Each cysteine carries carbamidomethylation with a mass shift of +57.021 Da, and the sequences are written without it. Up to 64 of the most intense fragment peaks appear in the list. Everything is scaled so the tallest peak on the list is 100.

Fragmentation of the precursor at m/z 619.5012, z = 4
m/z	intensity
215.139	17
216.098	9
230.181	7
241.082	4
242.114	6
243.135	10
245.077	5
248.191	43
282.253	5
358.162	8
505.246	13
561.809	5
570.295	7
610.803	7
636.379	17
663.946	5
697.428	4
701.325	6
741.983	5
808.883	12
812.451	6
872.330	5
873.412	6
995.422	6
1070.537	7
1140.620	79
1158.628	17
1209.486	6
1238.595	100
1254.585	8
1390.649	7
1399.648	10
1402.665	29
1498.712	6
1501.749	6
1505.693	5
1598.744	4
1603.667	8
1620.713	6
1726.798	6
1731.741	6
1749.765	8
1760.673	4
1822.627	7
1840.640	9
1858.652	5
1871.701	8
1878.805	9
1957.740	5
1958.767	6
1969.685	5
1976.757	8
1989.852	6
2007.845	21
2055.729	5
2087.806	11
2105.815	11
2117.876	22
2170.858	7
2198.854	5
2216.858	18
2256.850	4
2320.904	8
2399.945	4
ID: GPSQEEEDNHS[+79.9663]DEEDR[+6.0201]ASEPK[+4.0251] - 99%
Elemental formula: C87[13C]6H138[2H]4N29O48P | Calculated mass: 2473.9752 Da | Error: +0.2 ppm | Intensity explained: 29% | Cleavages seen: 9 of 20 | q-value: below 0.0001 | Protein match: Zinc finger CCCH domain-containing protein 18 (ZC3H18, Q86VM9) | Measured neutral mass: 2473.976 Da | Stretches of unproven order: E5-D8, N9-D12, R16-E19, P20-K21
Peak labels: [(248.191, "y2"), (2007.845, "y17-H3PO4"), (2216.858, "y18-NH3"), (2105.815, "y17"), (2087.806, "y17-H2O"), (1878.805, "y16-H3PO4"), (2320.904, "y19"), (1254.585, "y11-H3PO4"), (1603.667, "y13"), (1749.765, "y15-H3PO4"), (1070.537, "y9"), (230.181, "y2-H2O"), (812.451, "y7"), (1620.713, "y14-H3PO4"), (1958.767, "y16-H2O"), (242.114, "b3"), (1209.486, "y20^2+"), (1505.693, "y13-H3PO4"), (872.330, "b8"), (697.428, "y6"), (2399.945, "y20-H2O")]

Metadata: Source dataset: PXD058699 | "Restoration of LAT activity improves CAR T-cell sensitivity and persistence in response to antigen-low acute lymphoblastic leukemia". The sample comes from Homo sapiens. Digestion was done with trypsin. MS/MS acquired on Q Exactive HF-X. The peak lists were processed by MaxQuant, which moves fragments of known charge to their 1+ m/z.